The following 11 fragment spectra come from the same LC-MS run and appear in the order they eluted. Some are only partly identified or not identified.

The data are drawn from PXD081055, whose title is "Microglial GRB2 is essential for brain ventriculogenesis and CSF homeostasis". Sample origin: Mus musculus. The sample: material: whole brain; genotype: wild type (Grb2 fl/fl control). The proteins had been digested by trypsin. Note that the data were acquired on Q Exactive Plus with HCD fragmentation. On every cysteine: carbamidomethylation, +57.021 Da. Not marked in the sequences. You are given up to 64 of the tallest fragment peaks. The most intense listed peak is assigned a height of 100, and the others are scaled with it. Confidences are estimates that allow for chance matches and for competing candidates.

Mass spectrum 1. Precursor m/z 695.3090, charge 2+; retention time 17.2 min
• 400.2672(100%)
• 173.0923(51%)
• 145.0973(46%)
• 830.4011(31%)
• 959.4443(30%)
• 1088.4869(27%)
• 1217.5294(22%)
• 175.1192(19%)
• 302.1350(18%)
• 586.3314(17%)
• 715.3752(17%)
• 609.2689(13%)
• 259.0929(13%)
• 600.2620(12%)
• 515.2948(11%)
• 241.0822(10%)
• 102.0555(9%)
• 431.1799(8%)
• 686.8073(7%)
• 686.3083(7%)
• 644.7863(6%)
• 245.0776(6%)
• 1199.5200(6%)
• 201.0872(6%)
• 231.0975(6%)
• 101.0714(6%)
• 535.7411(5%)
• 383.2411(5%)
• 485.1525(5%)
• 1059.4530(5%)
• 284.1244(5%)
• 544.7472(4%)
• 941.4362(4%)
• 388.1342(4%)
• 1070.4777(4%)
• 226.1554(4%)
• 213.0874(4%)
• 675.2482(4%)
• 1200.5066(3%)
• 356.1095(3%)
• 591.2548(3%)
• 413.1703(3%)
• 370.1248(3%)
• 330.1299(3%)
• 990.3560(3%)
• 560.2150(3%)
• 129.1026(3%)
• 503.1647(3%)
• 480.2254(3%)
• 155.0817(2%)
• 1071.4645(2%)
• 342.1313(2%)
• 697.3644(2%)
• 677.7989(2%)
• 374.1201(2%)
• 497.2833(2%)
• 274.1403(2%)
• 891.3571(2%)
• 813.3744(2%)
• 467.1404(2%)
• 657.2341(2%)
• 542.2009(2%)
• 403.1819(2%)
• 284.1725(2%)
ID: TAEEEDEADPKR
Match probability: 99%
Other possibilities: none in contention
Explained peaks:
400.27: y_3+
173.09: b_2+
145.10: a_2+
830.40: y_7+
959.44: y_8+
1088.49: y_9+
1217.53: y_10+
175.12: y_1+
302.14: b_3+
586.33: y_5+
715.38: y_6+
609.27: y_10++
259.09: int EE
600.26: y_10-H2O++
515.29: y_4+
241.08: int EE-H2O
102.06: imm(E)
431.18: b_4+
686.81: prec-H2O++ isotope
686.31: prec-H2O++
644.79: y_11++
245.08: int ED
1199.52: y_10-H2O+
201.09: int AE
231.10: int EE-CO
535.74: y_9-H2O++
383.24: y_3-NH3+
284.12: b_3-H2O+
544.75: y_9++
941.44: y_8-H2O+
388.13: int EEE
1070.48: y_9-H2O+
226.16: int PK
213.09: int DP
675.25: b_6+
1200.51: y_10-NH3+
356.11: int EED-H2O
413.17: b_4-H2O+
370.12: int EEE-H2O
330.13: int AEE
990.36: b_9+
560.22: b_5+
503.16: int EEED
480.23: y_8++
155.08: b_2-H2O+
1071.46: y_9-NH3+
697.36: y_6-H2O+
374.12: int EED
497.28: y_4-H2O+
274.14: a_3+
813.37: y_7-NH3+
657.23: b_6-H2O+
403.18: a_4+

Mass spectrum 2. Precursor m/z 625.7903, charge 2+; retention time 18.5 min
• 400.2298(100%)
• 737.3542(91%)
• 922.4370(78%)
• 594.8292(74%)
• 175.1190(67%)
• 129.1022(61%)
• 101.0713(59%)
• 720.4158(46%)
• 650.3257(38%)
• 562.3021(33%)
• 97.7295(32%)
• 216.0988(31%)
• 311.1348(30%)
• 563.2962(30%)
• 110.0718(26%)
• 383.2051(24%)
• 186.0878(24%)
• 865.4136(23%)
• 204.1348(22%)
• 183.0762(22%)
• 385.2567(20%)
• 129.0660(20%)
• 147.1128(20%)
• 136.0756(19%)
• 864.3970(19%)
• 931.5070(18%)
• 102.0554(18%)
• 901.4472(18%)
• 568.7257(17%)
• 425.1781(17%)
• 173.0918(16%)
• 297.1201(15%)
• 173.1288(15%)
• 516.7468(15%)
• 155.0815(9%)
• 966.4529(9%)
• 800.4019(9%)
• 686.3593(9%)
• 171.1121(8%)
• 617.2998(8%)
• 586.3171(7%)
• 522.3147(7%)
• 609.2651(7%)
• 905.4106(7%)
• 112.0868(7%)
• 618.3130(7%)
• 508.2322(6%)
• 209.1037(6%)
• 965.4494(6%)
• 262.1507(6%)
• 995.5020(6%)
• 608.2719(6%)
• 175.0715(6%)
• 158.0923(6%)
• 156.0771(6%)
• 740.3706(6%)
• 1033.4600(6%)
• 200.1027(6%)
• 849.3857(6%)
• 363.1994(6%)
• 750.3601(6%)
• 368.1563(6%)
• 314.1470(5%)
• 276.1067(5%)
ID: EAQGQSSYPQR
Match probability: 99%
Other possibilities: none in contention
Explained peaks:
400.23: y_3+
737.35: y_6+
922.44: y_8+
175.12: y_1+
101.07: imm(Q)
650.33: y_5+
216.10: int QS
311.13: b_3-H2O+
563.30: y_4+
383.21: y_3-NH3+
186.09: int QG
865.41: y_7+
183.08: b_2-H2O+
136.08: imm(Y)
102.06: a_1+
173.09: a_2+
516.75: y_9-H2O++
905.41: y_8-NH3+
112.09: imm(R-NH3)
175.07: int SS
158.09: y_1-NH3+
1033.46: y_9-NH3+
200.10: int AQ
368.16: b_4-H2O+
314.15: int QGQ

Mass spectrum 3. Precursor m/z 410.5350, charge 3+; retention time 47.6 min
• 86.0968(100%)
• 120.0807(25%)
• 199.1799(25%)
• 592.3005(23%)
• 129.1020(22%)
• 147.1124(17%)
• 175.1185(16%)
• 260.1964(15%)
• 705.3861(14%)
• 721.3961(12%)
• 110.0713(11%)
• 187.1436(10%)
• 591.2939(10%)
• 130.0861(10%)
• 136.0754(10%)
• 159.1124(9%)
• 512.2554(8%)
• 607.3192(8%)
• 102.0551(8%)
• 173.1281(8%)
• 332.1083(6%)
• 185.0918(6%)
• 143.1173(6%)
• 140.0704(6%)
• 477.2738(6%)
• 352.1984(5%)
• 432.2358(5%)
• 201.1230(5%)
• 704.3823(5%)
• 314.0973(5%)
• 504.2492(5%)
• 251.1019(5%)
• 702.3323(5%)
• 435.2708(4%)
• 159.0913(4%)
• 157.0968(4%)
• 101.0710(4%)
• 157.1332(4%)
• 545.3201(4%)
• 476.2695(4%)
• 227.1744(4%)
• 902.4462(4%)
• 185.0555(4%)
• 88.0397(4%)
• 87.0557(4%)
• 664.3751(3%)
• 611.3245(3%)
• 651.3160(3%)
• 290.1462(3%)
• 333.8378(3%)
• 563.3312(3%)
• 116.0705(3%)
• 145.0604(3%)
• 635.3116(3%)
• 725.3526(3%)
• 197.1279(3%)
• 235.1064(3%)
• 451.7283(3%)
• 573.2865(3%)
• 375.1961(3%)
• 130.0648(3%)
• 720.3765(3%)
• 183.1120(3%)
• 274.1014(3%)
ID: ETPSIENHFR
Match probability: 65%
Other possibilities: none in contention
Explained peaks:
86.10: imm(L/I)
120.08: imm(F)
175.12: y_1+
110.07: imm(H)
102.06: a_1+
702.33: y_5+
902.45: y_7+
87.06: imm(N)
333.84: y_8+++
451.73: y_7++
573.29: y_4+

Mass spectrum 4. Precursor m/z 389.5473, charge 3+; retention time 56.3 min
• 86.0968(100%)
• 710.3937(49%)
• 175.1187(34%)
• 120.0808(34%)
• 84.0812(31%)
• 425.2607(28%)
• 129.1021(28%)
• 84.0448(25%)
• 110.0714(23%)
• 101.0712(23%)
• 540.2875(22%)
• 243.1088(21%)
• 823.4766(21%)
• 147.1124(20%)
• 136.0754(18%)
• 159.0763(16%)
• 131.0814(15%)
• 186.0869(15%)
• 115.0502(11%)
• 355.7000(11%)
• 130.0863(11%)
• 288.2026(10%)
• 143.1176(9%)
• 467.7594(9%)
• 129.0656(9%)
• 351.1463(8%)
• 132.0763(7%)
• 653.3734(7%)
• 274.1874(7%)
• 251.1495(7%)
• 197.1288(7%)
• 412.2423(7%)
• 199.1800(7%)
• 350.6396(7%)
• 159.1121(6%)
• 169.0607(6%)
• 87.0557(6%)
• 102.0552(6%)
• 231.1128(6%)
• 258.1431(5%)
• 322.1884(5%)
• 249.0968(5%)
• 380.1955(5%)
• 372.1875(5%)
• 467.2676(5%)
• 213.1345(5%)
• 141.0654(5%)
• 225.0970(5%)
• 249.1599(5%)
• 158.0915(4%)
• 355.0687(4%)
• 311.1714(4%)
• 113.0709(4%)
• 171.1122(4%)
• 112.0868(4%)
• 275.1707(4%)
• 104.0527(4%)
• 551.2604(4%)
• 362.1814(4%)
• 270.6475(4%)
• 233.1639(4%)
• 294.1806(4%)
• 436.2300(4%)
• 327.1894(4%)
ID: TGGQLGLDHLR
Match probability: 99%
Other possibilities: none in contention
Explained peaks:
86.10: imm(L/I)
710.39: y_6+
175.12: y_1+
425.26: y_3+
84.04: imm(Q-NH3)
110.07: imm(H)
101.07: imm(Q)
540.29: y_4+
243.11: int GGQ
823.48: y_7+
159.08: b_2+
131.08: a_2+
186.09: int GQ
115.05: int GG
355.70: y_6++
288.20: y_2+
143.12: int LG-CO
467.76: y_8-NH3++
653.37: y_5+
251.15: int HL
412.24: y_7++
87.06: int GG-CO
467.27: y_8-H2O++
213.13: y_3++
141.07: b_2-H2O+
158.09: y_1-NH3+
171.11: int LG
112.09: imm(R-NH3)
270.65: y_4++
327.19: y_5++

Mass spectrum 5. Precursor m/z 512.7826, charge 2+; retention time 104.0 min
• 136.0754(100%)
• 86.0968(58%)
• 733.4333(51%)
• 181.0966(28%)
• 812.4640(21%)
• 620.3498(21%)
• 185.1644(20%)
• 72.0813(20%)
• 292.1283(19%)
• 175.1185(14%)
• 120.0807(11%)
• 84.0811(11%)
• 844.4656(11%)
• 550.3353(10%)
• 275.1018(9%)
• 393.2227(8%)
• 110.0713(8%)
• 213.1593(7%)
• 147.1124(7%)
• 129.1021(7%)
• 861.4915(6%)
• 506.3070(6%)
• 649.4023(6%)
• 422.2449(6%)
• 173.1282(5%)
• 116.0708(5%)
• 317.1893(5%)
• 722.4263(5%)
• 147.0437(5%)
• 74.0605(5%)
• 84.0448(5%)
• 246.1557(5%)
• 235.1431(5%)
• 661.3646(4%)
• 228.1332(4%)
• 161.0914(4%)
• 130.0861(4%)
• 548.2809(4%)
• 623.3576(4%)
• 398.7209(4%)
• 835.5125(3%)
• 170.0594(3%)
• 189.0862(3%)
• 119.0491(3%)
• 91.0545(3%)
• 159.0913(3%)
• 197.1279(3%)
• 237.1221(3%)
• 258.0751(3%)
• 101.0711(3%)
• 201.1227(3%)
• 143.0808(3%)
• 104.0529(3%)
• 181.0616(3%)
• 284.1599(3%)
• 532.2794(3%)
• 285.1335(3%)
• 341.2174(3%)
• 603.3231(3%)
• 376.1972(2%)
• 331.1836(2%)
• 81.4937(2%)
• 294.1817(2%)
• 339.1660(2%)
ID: YQLNLFAR
Match probability: 99%
Other possibilities: none in contention
Explained peaks:
136.08: imm(Y)
86.10: imm(L/I)
733.43: y_6+
620.35: y_5+
292.13: b_2+
175.12: y_1+
120.08: imm(F)
844.47: y_7-NH3+
275.10: b_2-NH3+
393.22: y_3+
861.49: y_7+
506.31: y_4+
84.04: imm(Q-NH3)
246.16: y_2+
228.13: int LN
101.07: imm(Q)
341.22: int LNL
603.32: y_5-NH3+
376.20: y_3-NH3+

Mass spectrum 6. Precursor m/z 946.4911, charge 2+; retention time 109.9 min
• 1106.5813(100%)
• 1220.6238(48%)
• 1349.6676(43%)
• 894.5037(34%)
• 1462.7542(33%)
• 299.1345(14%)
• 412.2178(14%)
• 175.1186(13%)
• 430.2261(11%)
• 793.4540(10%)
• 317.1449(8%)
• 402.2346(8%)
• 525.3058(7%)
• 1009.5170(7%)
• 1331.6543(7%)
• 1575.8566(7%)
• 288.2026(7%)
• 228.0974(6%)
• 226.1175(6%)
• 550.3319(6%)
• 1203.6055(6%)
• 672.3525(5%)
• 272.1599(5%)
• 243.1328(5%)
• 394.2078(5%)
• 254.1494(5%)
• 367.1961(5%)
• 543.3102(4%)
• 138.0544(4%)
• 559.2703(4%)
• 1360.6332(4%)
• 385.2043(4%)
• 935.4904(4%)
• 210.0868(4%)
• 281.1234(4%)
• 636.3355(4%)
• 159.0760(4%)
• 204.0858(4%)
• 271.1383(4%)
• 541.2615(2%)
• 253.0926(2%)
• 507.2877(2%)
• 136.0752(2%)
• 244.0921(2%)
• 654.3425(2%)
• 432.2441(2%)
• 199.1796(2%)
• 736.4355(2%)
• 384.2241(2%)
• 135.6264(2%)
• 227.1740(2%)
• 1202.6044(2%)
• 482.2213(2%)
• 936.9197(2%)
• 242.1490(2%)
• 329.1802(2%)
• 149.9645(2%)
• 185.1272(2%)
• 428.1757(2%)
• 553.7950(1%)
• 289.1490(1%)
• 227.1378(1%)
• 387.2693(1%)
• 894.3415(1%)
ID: GTSALLENPDTGSVYVLR
Match probability: 99%
Other possibilities: none in contention
Explained peaks:
1106.58: y_10+
1220.62: y_11+
1349.67: y_12+
894.50: y_8+
1462.75: y_13+
299.13: b_4-H2O+
412.22: b_5-H2O+
175.12: y_1+
430.23: b_5+
793.45: y_7+
317.14: b_4+
402.23: a_5+
525.31: b_6-H2O+
1331.65: y_12-H2O+
288.20: y_2+
228.10: b_3-H2O+
550.33: y_4+
1203.61: y_11-NH3+
672.35: b_7+
272.16: int SAL
243.13: int LE
254.15: int SAL-H2O
543.31: b_6+
159.08: b_2+
136.08: imm(Y)
244.09: int EN
654.34: b_7-H2O+
199.18: int LL-CO
736.44: y_6+
227.17: int LL
1202.60: y_11-H2O+
185.13: int AL
428.18: int NPDT
553.80: y_10++
289.15: a_4+
387.27: y_3+

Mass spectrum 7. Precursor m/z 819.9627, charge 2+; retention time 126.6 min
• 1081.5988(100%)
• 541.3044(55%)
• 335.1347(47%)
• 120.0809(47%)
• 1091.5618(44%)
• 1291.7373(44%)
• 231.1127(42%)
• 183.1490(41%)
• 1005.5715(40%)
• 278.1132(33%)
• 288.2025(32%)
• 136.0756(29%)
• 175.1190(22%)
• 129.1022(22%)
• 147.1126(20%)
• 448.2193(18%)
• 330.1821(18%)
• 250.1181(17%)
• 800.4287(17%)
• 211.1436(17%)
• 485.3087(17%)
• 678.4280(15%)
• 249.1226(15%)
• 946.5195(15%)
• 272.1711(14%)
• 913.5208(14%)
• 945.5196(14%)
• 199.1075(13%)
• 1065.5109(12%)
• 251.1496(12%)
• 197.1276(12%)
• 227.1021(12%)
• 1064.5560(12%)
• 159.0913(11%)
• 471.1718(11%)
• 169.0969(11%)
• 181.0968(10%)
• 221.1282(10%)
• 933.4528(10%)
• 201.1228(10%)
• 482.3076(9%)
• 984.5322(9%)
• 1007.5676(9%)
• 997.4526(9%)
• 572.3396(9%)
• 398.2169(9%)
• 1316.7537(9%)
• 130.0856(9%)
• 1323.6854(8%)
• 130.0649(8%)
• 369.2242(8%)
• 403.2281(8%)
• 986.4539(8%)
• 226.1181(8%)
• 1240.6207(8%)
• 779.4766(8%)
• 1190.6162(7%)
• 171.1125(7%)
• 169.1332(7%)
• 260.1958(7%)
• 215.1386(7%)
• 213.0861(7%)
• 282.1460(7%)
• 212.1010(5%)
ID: FTVPIPALNNSPQLK
Match probability: 99%
Other possibilities: none in contention
Explained peaks:
1081.60: y_10+
541.30: y_10++
120.08: imm(F)
1291.74: y_12+
231.11: b_2-H2O+
129.10: y_1-H2O+
147.11: y_1+
330.18: b_3-H2O+
800.43: y_7+
485.31: y_4+
249.12: b_2+
913.52: y_8+
221.13: a_2+
984.53: y_9+
572.34: y_5+
130.09: y_1-NH3+
260.20: y_2+

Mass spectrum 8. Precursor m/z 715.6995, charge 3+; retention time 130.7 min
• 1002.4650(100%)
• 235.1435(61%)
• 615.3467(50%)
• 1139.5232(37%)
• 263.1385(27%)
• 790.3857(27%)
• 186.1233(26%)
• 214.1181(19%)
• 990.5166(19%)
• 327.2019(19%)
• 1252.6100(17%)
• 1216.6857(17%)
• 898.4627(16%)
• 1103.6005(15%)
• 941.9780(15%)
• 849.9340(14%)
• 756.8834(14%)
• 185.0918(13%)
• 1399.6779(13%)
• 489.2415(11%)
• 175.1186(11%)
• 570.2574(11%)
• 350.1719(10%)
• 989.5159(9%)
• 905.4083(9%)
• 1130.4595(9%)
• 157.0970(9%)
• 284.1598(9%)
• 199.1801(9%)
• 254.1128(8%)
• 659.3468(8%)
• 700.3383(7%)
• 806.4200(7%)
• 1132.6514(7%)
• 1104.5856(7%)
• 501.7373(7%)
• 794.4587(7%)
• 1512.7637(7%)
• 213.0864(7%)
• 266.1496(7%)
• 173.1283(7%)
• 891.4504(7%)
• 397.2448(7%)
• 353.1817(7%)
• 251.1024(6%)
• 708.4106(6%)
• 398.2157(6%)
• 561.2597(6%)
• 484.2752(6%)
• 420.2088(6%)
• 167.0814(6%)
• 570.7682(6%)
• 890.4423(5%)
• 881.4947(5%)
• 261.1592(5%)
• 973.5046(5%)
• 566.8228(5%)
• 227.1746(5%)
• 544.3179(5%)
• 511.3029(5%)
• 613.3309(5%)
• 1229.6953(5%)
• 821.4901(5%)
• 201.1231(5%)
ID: VYSPSVLFLHPDMGIGGAER
Match probability: 99%
Other possibilities: none in contention
Explained peaks:
1002.47: y_10+
235.14: a_2+
1139.52: y_11+
263.14: b_2+
790.39: y_8+
1252.61: y_12+
898.46: y_17++
941.98: y_18++
849.93: y_16++
756.88: y_14++
185.09: int SP
1399.68: y_13+
489.24: y_5+
175.12: y_1+
350.17: b_3+
905.41: y_9+
157.10: int SP-CO
284.16: int PSV
659.35: y_7+
700.34: y_13++
806.42: y_15++
501.74: y_10++
1512.76: y_14+
213.09: int PD
266.15: int PSV-H2O
397.24: int PSVL
251.10: int YS
398.22: int FLH
561.26: y_11-H2O++
167.08: int SP-H2O
261.16: int LF
511.30: int LFLH
Probably mixed in: NVLIVEDIIDTGK [z=2] - b_2+ 214.12, b_3+ 327.20, y_4+ 420.21, y_8+ 890.44, y_9+ 989.52

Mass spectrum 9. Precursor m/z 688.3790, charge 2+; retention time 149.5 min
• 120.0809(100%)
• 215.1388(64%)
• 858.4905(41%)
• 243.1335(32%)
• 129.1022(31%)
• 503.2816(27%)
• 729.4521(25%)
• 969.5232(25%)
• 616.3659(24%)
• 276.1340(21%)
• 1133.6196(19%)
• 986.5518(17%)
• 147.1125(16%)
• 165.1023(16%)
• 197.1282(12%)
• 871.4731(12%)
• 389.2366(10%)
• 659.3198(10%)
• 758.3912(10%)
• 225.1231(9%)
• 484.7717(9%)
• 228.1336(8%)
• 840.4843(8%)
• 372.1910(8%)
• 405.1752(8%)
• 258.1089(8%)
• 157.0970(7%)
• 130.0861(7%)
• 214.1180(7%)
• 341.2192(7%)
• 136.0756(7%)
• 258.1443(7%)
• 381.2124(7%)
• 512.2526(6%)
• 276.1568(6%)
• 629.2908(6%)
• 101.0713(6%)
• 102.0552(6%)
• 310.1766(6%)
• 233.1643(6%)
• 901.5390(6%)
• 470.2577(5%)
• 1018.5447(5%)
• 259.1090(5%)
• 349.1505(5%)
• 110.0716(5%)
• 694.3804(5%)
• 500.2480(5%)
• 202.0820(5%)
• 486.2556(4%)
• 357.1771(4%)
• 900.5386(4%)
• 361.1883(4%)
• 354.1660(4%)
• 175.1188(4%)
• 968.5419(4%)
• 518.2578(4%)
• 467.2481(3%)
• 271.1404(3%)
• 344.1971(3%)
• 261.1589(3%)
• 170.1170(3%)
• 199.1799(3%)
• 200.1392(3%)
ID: ELFQELLNLEK
Match probability: 99%
Other possibilities: none in contention
Explained peaks:
120.08: imm(F)
215.14: a_2+
858.49: y_7+
243.13: b_2+
129.10: y_1-H2O+
503.28: y_4+
729.45: y_6+
616.37: y_5+
276.13: int FQ
1133.62: y_9+
986.55: y_8+
147.11: y_1+
389.24: y_3+
225.12: b_2-H2O+
484.77: y_8-H2O++
228.13: int LN
840.48: y_7-H2O+
372.19: b_3-H2O+
405.18: int FQE
258.11: int QE
130.09: y_1-NH3+
341.22: int LLN
258.14: y_2-H2O+
276.16: y_2+
629.29: b_5-H2O+
101.07: imm(Q)
102.06: a_1+
233.16: int LF-CO
470.26: int ELLN
500.25: b_4-H2O+
486.26: y_4-NH3+
357.18: int NLE
968.54: y_8-H2O+
518.26: b_4+
261.16: int LF
200.14: int LN-CO
Probably mixed in: GVNSFLVFMAYK [z=2] - b_2+ 157.10, b_3+ 271.14, y_2+ 310.18, y_3+ 381.21, y_4+ 512.25, y_5+ 659.32, y_6+ 758.39, y_7+ 871.47, y_8+ 1018.54

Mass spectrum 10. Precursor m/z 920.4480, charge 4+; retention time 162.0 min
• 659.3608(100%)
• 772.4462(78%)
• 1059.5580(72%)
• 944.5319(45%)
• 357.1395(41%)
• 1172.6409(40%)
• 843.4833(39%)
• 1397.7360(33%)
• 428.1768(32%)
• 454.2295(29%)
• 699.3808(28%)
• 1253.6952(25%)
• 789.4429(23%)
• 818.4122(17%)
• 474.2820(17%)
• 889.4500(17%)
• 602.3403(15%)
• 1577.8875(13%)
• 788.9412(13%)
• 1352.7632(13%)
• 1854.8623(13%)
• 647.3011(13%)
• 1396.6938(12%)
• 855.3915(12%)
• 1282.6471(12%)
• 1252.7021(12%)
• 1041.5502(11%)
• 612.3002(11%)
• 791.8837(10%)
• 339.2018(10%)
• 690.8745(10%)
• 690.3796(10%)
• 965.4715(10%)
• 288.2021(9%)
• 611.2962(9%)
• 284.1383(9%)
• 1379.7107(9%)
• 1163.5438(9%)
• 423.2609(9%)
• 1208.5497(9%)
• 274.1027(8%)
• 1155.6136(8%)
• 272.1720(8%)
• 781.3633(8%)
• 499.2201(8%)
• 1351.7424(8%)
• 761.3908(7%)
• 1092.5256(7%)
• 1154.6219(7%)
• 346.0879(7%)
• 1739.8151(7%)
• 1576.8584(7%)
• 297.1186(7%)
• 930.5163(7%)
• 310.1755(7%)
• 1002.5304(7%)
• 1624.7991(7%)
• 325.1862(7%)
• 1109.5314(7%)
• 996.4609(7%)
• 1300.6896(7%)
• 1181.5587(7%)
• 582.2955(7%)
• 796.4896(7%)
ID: [+42.0106]-AENADDDLNSNLLHAPYLTGDPQLDTAIGQWLR
Match probability: 90%
Other possibilities: none in contention
Explained peaks:
659.36: y_5+
772.45: y_6+
1059.56: y_9+
944.53: y_8+
357.14: b_3+
1172.64: y_10+
843.48: y_7+
428.18: b_4+
454.23: int DPQL
699.38: y_12++
474.28: y_3+
602.34: y_4+
647.30: int PYLTGD
1041.55: y_9-H2O+
339.20: int PQL
690.38: y_12-H2O++
288.20: y_2+
274.10: int TGD
1155.61: y_10-NH3+
1154.62: y_10-H2O+
346.09: int DDD
996.46: b_18-NH3++
1300.69: y_11+

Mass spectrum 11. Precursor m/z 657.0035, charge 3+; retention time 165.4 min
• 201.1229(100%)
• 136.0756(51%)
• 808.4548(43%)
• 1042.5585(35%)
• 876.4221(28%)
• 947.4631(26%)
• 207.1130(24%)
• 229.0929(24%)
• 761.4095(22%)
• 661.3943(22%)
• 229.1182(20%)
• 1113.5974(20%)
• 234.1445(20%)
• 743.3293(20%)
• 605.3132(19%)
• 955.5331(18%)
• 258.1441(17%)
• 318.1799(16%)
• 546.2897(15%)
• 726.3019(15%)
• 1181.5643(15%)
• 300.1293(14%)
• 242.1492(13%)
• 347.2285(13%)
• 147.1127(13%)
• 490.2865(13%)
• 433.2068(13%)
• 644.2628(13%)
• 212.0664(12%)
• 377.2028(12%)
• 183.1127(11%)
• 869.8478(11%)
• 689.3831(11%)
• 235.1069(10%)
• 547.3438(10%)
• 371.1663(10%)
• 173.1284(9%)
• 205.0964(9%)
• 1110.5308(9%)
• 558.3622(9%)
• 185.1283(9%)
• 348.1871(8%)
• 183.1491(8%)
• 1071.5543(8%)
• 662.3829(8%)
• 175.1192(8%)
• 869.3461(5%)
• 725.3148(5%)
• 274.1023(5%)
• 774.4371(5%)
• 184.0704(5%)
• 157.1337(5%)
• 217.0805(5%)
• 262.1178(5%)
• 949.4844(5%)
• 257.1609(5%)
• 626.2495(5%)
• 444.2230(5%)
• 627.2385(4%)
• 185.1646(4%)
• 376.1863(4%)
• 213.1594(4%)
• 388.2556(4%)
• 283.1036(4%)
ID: NNAASEGVLASFFNSLLSK
Match probability: 99%
Other possibilities: none in contention
Explained peaks:
808.45: y_7+
1042.56: y_9+
229.09: b_2+
661.39: y_6+
1113.60: y_10+
234.14: y_2+
743.33: b_8+
955.53: y_8+
726.30: b_8-NH3+
300.13: b_3+
347.23: y_3+
147.11: y_1+
644.26: b_7+
212.07: b_2-NH3+
547.34: y_5+
371.17: b_4+
725.31: b_8-H2O+
274.10: int SEG
626.25: b_7-H2O+
627.24: b_7-NH3+
283.10: b_3-NH3+